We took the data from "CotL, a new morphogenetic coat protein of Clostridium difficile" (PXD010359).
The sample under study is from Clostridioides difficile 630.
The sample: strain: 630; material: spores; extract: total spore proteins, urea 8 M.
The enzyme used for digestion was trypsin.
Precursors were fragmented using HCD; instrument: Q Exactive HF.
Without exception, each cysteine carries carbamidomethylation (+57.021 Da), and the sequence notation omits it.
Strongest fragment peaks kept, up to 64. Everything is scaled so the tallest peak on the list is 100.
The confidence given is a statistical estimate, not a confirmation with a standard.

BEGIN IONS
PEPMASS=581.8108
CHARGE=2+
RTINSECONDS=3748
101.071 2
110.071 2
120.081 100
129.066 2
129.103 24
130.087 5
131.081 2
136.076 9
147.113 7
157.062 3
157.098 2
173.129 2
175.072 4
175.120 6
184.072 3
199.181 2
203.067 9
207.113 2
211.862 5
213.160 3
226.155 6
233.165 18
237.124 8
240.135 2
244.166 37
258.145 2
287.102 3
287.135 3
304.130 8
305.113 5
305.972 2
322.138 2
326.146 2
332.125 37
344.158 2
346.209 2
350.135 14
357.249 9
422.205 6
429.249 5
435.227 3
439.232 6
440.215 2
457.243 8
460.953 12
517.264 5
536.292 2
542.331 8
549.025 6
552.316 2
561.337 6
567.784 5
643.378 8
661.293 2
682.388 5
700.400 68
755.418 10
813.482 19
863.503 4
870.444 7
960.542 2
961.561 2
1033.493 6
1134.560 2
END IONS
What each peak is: 147.113 [y1 +K] | 244.166 [y2 +P] | 357.249 [y3 +L] | 542.331 [y5 +GQ] | 643.378 [y6 +T] | 700.400 [y7 +G] | 813.482 [y8 +I] | 203.067 [b2 +N[Deamidated]S] | 350.135 [b3 +F] | 129.103 [y1-H2O] | 130.087 [y1-NH3] | 226.155 [y2-H2O] | 682.388 [y7-H2O] | 332.125 [b3-H2O] | 175.072 [a2] | 322.138 [a3] | 287.135 [int. TGQ] | 344.158 [int. GTGQ] | 101.071 [immonium Q] | 120.081 [immonium F]
Candidates:
* N[Deamidated]SFIGTGQLPK - 65%
* N[Deamidated]SFLGTGQLPK - 30%
I/L variants: identical fragment masses.
Precursor neutral mass: 1161.607 Da